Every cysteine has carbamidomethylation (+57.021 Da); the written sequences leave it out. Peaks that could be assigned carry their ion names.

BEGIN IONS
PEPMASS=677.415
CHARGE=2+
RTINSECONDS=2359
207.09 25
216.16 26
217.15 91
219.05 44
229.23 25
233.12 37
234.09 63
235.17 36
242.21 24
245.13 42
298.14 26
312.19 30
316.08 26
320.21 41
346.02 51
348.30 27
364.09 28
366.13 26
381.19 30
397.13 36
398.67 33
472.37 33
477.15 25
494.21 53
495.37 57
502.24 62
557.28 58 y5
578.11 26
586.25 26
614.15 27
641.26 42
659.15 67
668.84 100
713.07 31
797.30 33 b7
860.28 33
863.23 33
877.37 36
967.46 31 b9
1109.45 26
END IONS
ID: RVIAIEDGIIVR - 0.60
Measured neutral mass: 1352.815 Da

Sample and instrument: Sample origin: Bacillus subtilis subsp. subtilis NCIB 3610 = ATCC 6051 = DSM 10. The sample: strain: NCIB 3610; material: pellicle biofilm cells; time: 28 h. Proteolytic enzyme: trypsin. For these spectra the fragmentation method was HCD. Expect fragment mass errors of up to 0.5 m/z.